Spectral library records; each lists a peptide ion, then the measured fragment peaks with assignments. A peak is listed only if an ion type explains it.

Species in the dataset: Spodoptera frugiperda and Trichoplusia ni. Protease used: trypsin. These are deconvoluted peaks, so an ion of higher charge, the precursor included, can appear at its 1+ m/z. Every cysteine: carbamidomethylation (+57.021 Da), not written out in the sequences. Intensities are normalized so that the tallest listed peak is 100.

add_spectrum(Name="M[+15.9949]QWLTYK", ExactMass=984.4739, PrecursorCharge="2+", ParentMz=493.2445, x=[129.102,130.086,136.076,147.113,159.091,212.103,276.102,310.176,411.224,462.181,524.308,710.386,821.418], y=[72,30,100,46,9,10,16,31,31,11,20,20,15], label=["y1-H2O","y1-NH3","imm. Y","y1","imm. W","b2-CH4SO","b2","y2","y3","b3","y4","y5","y6-NH3"])
Certainty: very high, 99%

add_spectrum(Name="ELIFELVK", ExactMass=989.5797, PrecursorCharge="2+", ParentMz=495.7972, x=[120.081,129.102,130.086,147.113,185.165,199.180,213.160,215.139,225.123,227.176,228.171,233.165,243.134,246.181,249.123,261.160,277.118,324.191,338.208,342.202,359.265,372.191,390.202,470.298,475.293,485.277,488.309,489.269,503.286,617.364,635.376,748.459,861.548], y=[56,24,23,50,12,8,6,100,17,3,6,21,33,42,10,25,77,2,11,5,35,2,96,12,3,3,30,9,12,2,92,34,1], label=["imm. F","y1-H2O","y1-NH3","y1","internal LV-CO","internal LI-CO","internal LV","a2","b2-H2O","internal LI","y2-H2O","internal IF-CO","b2","y2","internal FE-CO","internal IF","internal FE","internal ELV-H2O","b3-H2O","internal ELV","y3","internal IFE-H2O","internal IFE","y4-H2O","a4","b4-H2O","y4","internal FELV","b4","y5-H2O","y5","y6","y7"])
Certainty: very high, 99%

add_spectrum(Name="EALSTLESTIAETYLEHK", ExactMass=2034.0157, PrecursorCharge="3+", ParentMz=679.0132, x=[110.072,129.102,130.086,136.076,147.113,161.092,171.077,173.092,173.128,183.077,183.112,187.144,189.087,201.087,201.123,215.139,243.134,266.162,267.109,284.168,296.161,302.171,314.172,344.181,383.193,431.215,484.244,526.298,689.361,790.410,901.440,919.451,972.479,990.489,1103.573,1204.625,1291.652,1402.684,1420.696,1533.783], y=[20,13,8,8,18,9,23,64,16,34,8,45,16,74,15,34,26,22,13,67,27,10,11,7,12,14,9,22,24,38,17,38,16,100,37,20,42,11,22,9], label=["imm. H","y1-H2O","y1-NH3","imm. Y","y1","internal ST-CO","internal ST-H2O","a2","internal LS-CO","b2-H2O","internal LS-H2O","internal TL-CO","internal ST","b2","internal LS","internal TL","internal LE","y2-H2O","internal EH","y2","b3-H2O","internal LST","b3","internal TLE","b4-H2O","internal STLE","b5-H2O","y4","y5","y6","y7-H2O","y7","y8-H2O","y8","y9","y10","y11","y12-H2O","y12","y13"])
Certainty: very high, 99%

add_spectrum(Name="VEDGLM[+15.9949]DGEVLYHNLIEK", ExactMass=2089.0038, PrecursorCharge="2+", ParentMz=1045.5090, x=[110.072,129.102,130.086,136.076,143.118,147.113,171.113,199.181,201.124,227.176,228.134,229.118,245.077,258.145,263.069,276.155,286.140,302.098,389.240,401.169,415.176,433.176,486.257,502.324,514.252,528.259,616.367,753.429,916.489,1029.578,1128.644,1314.702,1429.745,1512.769], y=[39,71,42,48,18,75,22,20,81,25,15,63,15,80,23,56,57,30,39,36,34,23,39,22,16,27,56,100,52,65,45,63,34,40], label=["imm. H","y1-H2O","y1-NH3","imm. Y","internal GL-CO","y1","internal GL","internal LI-CO","a2","internal LI","internal NL","b2","internal ED","y2-H2O","internal M[+15.9949]D","y2","internal DGL","internal EDG","y3","b4","internal YHN","internal DGLM[+15.9949]","a5","y4","b5","internal LYHN","y5","y6","y7","y8","y9","y11","y12","y13-CH4SO"])
Certainty: very high, 99%

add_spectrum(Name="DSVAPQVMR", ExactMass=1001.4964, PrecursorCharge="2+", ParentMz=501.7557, x=[158.092,159.112,175.071,175.119,185.056,187.107,203.066,226.118,228.134,284.124,302.134,306.157,325.189,405.228,533.286,630.338,701.375,800.442], y=[6,3,23,38,6,5,15,15,4,42,12,7,7,7,8,100,40,9], label=["y1-NH3","internal SV-CO","a2","y1","b2-H2O","internal SV","b2","internal PQ","internal QV","b3-H2O","b3","y2","internal PQV","y3","y4","y5","y6","y7"])
Certainty: very high, 99%

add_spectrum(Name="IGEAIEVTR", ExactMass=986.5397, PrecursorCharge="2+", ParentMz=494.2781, x=[143.118,157.134,158.092,159.076,171.113,173.092,175.119,183.113,185.128,187.071,201.087,201.123,215.138,229.118,243.133,258.108,259.140,276.166,300.155,314.170,330.164,343.197,358.208,371.192,375.234,486.267,504.277,617.361,688.397,799.429,817.439,856.443,874.461], y=[9,5,3,3,35,2,24,2,4,10,8,7,3,4,8,21,8,9,12,4,3,4,4,8,22,4,40,34,46,3,24,7,100], label=["a2","internal AI-CO","y1-NH3","internal GE-CO","b2","internal EA-CO","y1","internal VT-H2O","internal AI","internal GE","internal EA","internal VT","internal IE-CO","internal EV","internal IE","internal GEA","y2-NH3","y2","b3","internal EAI","internal EVT","a4","y3-NH3","b4","y3","y4-H2O","y4","y5","y6","y7-H2O","y7","y8-H2O","y8"])
Certainty: very high, 99%